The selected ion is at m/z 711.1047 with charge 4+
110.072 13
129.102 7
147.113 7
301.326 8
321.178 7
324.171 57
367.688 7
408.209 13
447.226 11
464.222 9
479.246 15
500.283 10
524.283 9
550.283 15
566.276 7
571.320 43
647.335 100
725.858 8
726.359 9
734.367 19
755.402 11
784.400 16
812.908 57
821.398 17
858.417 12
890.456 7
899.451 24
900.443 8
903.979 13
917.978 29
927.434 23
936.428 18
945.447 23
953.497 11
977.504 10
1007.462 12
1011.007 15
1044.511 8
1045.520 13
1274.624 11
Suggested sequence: RLTEAPSCSVSISHVGPIADSSPAASSSK
Estimated probability: 0.99
Alternative assignments: none close
Chemical formula: C118H197N35O44S; Mass error: -2.7 ppm; Matched intensity: 91%; Bond coverage: 19 of 28; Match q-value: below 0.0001; Species: Mus musculus; Precursor neutral mass: 2840.390 Da
Fragment assignments: 647.34 is y7; 324.17 is y7++; 812.91 is b16++; 571.32 is b5; 917.98 is b18++; 899.45 is y19++; 927.43 is b9-H2O; 945.45 is b9; 734.37 is y8; 936.43 is y10; 821.40 is y9; 784.40 is b15++; 1011.01 is b20++; 550.28 is y6; 479.25 is y5; 110.07 is imm H; 1045.52 is b21-H2O++; 408.21 is y4; 858.42 is b8; 1007.46 is y11; 1274.62 is y14; 755.40 is b7; 953.50 is b19++; 500.28 is b4; 726.36 is b14-H2O++ iso1; 464.22 is b9-H2O++; 725.86 is b14-H2O++; 1044.51 is b10; 321.18 is y3; 367.69 is y8++; 129.10 is y1-H2O; 566.28 is b11++; 147.11 is y1

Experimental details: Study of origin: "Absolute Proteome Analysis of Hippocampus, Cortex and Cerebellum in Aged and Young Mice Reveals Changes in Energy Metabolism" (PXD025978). Biological source: Mus musculus. The sample was digested using trypsin. The peptide ions were fragmented by HCD; the mass spectrometer was Q Exactive HF.